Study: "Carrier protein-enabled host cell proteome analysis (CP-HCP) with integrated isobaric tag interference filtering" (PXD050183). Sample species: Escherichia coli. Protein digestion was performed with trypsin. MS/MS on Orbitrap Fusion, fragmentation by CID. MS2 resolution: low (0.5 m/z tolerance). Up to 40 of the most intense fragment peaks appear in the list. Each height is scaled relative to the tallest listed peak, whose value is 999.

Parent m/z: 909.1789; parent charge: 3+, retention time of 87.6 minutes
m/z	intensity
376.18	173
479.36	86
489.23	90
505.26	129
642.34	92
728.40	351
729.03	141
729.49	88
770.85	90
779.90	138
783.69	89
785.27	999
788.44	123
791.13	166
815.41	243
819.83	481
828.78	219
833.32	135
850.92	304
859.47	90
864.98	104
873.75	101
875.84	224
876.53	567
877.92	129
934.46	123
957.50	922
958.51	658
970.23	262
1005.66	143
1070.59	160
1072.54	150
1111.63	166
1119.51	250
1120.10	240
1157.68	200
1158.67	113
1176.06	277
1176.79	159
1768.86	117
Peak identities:
376.18 y1 +K[TMT6plex]
505.26 y2 +E
957.50 y6
479.36 y6^2
1070.59 y7 +L
1157.68 y8 +S
642.34 b10^2
785.27 b13^2 +DGI
1768.86 b15 +SL
1176.06 b20^2
819.83 b14-H2O^2
875.84 b15-H2O^2
728.40 b5 or b12^2
958.51 y6 isotope
1158.67 y8 isotope
Peptide: [TMT6plex]-GNVIDPLDMVDGISLPELLEK[TMT6plex]
Confidence: 90%
Theoretical neutral mass: 2724.5025 Da
Intensity explained: 54%
Organism: Escherichia coli
Observed mass: 2724.515 Da
Stretches of unproven order: G1-V10, D11-I13, P16-L19